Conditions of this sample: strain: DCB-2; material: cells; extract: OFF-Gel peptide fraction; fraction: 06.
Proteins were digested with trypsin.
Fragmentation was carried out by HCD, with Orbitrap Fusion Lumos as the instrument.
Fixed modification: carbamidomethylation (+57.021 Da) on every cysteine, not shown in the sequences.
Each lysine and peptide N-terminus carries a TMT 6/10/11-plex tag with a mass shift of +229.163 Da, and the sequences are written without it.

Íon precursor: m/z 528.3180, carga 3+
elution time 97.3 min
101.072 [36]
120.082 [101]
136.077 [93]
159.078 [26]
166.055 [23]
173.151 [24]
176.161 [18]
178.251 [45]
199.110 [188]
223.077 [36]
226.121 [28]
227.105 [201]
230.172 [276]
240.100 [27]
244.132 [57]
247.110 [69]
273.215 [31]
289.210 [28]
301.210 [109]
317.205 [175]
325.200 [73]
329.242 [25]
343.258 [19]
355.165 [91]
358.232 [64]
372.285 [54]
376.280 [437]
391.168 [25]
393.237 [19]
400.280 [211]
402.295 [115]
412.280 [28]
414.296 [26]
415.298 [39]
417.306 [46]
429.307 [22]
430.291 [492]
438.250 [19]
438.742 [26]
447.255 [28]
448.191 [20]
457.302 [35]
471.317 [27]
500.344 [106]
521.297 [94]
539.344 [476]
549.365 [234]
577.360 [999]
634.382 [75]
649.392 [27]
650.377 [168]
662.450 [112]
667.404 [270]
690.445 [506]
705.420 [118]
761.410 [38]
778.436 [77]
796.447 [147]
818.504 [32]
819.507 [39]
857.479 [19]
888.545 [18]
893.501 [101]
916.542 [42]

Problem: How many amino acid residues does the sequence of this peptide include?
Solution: Length: 9 residues.

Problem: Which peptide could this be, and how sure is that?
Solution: SLFLPEQYK - 99%

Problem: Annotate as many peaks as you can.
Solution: Q immonium at 101.072, F immonium at 120.082, Y immonium at 136.077, int(PE-CO) at 199.110, int(PE) at 227.105, tag ion at 230.172, a1 at 289.210, b1 at 317.205, int(PEQ) at 355.165, y1 at 376.280, a2 at 402.295, b2-H2O at 412.280, b2 at 430.291, y5-H2O++ at 438.250, y5-NH3++ at 438.742, y5++ at 447.255, y2 at 539.344, a3 at 549.365, b3 at 577.360, y3-H2O at 649.392, y3-NH3 at 650.377, a4 at 662.450, y3 at 667.404, b4 at 690.445, y4-H2O at 778.436, y4 at 796.447, a6 at 888.545, y5 at 893.501, b6 at 916.542

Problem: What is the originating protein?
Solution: O-antigen polymerase (Dhaf_4478, B8FWI1), residues 185 to 193.